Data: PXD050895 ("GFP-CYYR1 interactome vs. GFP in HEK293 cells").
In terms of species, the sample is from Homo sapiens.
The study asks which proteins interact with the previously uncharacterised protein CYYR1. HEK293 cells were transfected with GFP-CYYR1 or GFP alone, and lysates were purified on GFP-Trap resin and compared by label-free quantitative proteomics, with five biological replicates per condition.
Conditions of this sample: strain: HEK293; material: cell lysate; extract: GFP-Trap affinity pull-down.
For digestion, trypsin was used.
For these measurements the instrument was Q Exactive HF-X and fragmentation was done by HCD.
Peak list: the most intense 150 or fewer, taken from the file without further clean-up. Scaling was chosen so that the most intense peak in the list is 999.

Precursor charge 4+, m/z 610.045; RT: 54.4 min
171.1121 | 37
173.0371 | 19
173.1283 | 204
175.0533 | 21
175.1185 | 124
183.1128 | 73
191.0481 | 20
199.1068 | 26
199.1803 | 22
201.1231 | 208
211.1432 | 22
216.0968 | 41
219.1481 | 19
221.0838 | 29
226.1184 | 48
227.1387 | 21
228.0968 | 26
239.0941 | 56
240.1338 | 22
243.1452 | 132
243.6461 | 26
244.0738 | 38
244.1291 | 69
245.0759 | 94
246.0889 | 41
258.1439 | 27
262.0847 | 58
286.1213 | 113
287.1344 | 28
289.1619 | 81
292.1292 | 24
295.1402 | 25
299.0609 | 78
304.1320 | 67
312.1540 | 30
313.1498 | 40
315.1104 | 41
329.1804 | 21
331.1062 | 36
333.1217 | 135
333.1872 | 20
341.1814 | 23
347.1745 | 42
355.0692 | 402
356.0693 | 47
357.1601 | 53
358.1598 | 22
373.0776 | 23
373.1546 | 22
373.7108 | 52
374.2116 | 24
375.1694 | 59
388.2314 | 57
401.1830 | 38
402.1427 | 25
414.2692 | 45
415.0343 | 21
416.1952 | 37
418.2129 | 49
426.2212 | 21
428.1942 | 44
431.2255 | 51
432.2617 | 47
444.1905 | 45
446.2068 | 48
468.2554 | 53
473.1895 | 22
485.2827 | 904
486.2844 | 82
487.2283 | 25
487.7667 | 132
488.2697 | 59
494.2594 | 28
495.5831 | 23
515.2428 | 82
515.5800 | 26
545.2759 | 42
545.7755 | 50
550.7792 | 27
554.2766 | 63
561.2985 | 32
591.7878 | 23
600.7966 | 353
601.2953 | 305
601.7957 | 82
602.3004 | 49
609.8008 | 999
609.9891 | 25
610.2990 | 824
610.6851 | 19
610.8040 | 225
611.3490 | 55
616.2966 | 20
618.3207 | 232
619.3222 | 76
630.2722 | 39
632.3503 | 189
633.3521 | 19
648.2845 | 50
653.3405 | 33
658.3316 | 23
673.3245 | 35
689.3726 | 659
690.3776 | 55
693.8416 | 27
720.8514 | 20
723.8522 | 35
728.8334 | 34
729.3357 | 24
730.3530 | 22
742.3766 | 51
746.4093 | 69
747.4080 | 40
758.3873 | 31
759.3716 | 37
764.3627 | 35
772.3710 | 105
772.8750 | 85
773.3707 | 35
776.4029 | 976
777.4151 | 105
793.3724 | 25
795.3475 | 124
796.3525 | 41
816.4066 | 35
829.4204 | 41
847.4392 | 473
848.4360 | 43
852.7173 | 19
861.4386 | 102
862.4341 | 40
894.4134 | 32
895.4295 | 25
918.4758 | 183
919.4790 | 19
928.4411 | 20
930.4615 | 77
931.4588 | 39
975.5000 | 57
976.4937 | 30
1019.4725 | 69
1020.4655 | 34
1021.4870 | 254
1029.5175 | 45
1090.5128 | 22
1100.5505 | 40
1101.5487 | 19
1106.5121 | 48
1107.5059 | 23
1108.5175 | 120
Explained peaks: 175.1185: y1, 226.1184: b2-H2O, 244.1291: b2, 289.1619: y2, 313.1498: b3-H2O, 426.2212: y3, 487.2283: b9-H2O 2+, 515.2428: y13 3+, 515.5800: y13 3+ 13C, 550.7792: y9 2+, 554.2766: y4, 616.2966: y10 2+, 630.2722: b6-H2O, 648.2845: b6, 653.3405: y5, 673.3245: y11 2+, 723.8522: y12 2+, 772.3710: y13 2+, 772.8750: y13 2+ 13C, 773.3707: y13 2+ 13C2, 795.3475: b7, 796.3525: b7 13C, 816.4066: y6, 894.4134: b8, 895.4295: y15 2+, 930.4615: y7, 931.4588: y7 13C, 1029.5175: y8, 1100.5505: y9, 1101.5487: y9 13C
Proposed sequence: KDSETSFVPTNMAVNYVQHNR, probability 90%
PTMs: none | Calculated monoisotopic mass: 2436.1492 Da | Matched intensity: 11% | Source protein: Splicing factor C9orf78 (C9orf78, Q9NZ63) | Protein positions: 206-226 | Species: Homo sapiens | Residues the ladder does not order: K1-D2, S3-S6